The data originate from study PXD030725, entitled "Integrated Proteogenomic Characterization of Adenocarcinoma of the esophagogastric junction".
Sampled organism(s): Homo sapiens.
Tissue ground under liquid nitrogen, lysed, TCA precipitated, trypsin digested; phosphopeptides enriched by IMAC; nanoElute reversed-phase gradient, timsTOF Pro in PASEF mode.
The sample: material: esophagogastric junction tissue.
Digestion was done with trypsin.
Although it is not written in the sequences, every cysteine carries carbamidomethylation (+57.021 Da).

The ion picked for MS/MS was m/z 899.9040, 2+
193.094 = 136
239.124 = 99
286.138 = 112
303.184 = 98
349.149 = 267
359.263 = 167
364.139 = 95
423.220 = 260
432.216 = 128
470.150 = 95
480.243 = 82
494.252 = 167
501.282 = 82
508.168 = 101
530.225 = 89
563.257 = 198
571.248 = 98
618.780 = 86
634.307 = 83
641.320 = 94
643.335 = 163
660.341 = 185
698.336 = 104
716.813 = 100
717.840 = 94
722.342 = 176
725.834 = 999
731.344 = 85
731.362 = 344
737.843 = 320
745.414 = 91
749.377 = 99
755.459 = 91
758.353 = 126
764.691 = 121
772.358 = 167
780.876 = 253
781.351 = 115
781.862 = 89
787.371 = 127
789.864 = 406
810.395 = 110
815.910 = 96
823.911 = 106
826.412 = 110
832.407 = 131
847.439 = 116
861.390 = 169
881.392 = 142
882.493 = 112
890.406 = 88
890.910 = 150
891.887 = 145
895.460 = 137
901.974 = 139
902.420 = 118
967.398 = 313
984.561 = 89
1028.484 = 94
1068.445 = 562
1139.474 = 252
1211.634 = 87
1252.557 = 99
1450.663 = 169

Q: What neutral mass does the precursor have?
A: Mass (neutral) 1797.793 Da, computed as (m/z − 1.00728) × 2.

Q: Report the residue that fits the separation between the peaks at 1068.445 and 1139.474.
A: The interval measures 71.029 and matches alanine (A), residue mass 71.037.

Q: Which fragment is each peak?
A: 193.094 a2, 349.149 b3, 432.216 y3, 530.225 b5-NH3, 563.257 y4, 660.341 b6, 725.834 y13++, 731.362 b7, 781.351 y14-NH3++, 789.864 y14++, 832.407 b8, 890.910 precursor-H2O++, 967.398 y8, 1068.445 y9, 1139.474 y10, 1252.557 y11, 1450.663 y13

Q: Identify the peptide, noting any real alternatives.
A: GYQPTLATDMGTMQER
Reliability: very high

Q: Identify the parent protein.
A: ATP synthase F(1) complex subunit beta, mitochondrial (ATP5F1B, P06576), residues 330 to 345.